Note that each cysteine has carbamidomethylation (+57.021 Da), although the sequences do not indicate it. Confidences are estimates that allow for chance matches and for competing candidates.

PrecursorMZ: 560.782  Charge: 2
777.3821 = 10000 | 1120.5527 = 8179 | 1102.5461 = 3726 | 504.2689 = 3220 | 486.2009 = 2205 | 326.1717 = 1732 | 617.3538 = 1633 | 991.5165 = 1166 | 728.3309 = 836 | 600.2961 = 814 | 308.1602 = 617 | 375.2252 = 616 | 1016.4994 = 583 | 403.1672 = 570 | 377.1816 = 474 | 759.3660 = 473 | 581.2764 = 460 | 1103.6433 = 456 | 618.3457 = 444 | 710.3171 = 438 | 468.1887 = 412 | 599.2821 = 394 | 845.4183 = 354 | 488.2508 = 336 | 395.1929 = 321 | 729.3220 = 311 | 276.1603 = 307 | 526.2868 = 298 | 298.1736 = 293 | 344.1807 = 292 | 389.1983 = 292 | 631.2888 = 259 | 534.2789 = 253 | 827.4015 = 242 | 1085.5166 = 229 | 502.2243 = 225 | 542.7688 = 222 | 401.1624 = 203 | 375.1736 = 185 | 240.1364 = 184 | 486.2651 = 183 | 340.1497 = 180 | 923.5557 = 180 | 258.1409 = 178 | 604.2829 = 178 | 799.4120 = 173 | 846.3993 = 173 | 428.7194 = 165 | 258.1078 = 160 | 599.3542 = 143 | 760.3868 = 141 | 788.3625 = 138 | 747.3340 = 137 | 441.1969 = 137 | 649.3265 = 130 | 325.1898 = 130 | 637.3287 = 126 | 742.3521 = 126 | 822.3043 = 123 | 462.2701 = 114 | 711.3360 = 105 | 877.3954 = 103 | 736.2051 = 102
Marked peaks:
| m/z | ion |
|---|---|
| 276.1603 | y_2 +EK |
| 375.2252 | y_3 +V |
| 504.2689 | y_4 +E |
| 617.3538 | y_5 +L |
| 777.3821 | y_6 +C |
| 389.1983 | y_6(2+) |
| 991.5165 | y_7 +K(+86.04) |
| 344.1807 | b_2 +EK(+86.04) |
| 845.4183 | b_6 |
| 258.1409 | y_2-18 |
| 486.2651 | y_4-18 |
| 759.3660 | y_6-18 |
| 326.1717 | b_2-18 |
| 486.2009 | b_3-18 |
| 599.2821 | b_4-18 |
| 728.3309 | b_5-18 |
| 729.3220 | b_5-17 |
| 827.4015 | b_6-18 |
| 375.1736 | internal-K(+86.04)C |
| 403.1672 | internal-CLE |
Potential peptides:
1. EK(+86.04)CLEVEK (highly likely, 90%)
Modified residues: hydroxyisobutyrylation on K2; Theoretical neutral mass: 1119.5482 Da; Bond coverage: 6 of 7; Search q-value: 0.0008; Precursor neutral mass: 1119.549 Da; Stretches of unproven order: E7-K8

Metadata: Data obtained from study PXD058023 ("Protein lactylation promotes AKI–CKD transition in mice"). The origin of the sample is Mus musculus. Enzyme used for proteolysis: trypsin. The instrument in this experiment was timsTOF Pro. Fragment m/z values are singly charged equivalents where a charge could be assigned, and as recorded otherwise.